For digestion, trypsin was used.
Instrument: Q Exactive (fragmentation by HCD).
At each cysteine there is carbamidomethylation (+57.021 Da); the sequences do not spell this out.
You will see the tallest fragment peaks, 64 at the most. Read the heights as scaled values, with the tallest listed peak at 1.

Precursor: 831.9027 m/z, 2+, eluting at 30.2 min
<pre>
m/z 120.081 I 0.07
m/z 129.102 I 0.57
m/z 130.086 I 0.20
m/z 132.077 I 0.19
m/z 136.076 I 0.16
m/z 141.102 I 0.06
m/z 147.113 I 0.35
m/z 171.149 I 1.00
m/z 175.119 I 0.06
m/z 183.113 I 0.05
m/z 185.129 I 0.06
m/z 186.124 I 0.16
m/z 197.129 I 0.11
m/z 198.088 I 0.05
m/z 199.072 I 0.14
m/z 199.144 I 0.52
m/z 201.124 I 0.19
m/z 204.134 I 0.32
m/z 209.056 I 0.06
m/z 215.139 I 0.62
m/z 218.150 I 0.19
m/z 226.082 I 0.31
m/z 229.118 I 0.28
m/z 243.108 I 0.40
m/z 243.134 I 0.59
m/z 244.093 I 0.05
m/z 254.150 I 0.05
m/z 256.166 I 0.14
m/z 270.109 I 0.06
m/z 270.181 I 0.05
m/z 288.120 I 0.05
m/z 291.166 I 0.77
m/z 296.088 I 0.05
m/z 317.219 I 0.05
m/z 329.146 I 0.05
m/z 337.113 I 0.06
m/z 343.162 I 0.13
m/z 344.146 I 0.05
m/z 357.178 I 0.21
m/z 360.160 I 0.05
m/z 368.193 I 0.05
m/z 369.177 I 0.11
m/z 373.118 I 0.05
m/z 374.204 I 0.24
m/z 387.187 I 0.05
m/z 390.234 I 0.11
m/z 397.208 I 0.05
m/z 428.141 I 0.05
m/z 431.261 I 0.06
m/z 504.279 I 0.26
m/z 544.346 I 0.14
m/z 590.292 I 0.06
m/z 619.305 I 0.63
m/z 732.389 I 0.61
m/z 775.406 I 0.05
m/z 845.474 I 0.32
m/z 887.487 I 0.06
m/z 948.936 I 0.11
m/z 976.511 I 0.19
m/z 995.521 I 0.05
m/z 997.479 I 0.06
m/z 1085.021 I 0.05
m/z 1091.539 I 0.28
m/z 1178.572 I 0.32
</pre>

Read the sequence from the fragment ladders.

For the precursor at m/z 831.9027 in charge state 2+, the neutral mass is 1661.791 Da.

y ladder, starting at 19.018 for water plus a proton, read from the C-terminus:
y1 147.113: +128.095 = K
y2 204.134: +57.021 = G
y3 291.166: +87.032 = S
y4 390.234: +99.068 = V
y5 504.279: +114.045 = N
y6 619.305: +115.026 = D
y7 732.389: +113.084 = L/I
y8 845.474: +113.085 = L/I
y9 976.511: +131.037 = M
y10 1091.539: +115.028 = D
y11 1178.572: +87.033 = S
The whole peptide (MH+) lies 484.23 above the last y ion, matching a gap that this step does not resolve

b ladder (N-terminus first), start = proton (1.007):
b2 243.134: +242.127 = maybe E + L/I, or K + N; order not shown
b3 357.178: +114.044 = N

b 357.178 plus y 1178.572 differs from the neutral mass plus two protons by 128.06 = Q

These steps get as far as [242.127 Da]NQSDMLLDNVSGK, leaving the gaps open. L stands for leucine or isoleucine, which have the same mass.

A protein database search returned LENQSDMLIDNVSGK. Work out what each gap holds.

242.127 = LE (calculated 242.127)
Peptide mass: 1661.793 Da (calculated).

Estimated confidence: 99%
Annotated peaks:
* 129.102 = y(1)-H2O
* 130.086 = y(1)-NH3
* 147.113 = y(1)
* 186.124 = y(2)-H2O
* 201.124 = int(ID-CO)
* 204.134 = y(2)
* 215.139 = a(2)
* 226.082 = int(EN-H2O)
* 229.118 = int(ID)
* 243.108 = int(NQ)
* 243.134 = b(2)
* 244.093 = int(EN)
* 291.166 = y(3)
* 329.146 = int(DNV)
* 343.162 = int(IDN)
* 357.178 = b(3)
* 360.160 = int(DML)
* 390.234 = y(4)
* 504.279 = y(5)
* 619.305 = y(6)
* 732.389 = y(7)
* 845.474 = y(8)
* 976.511 = y(9)
* 1091.539 = y(10)
* 1178.572 = y(11)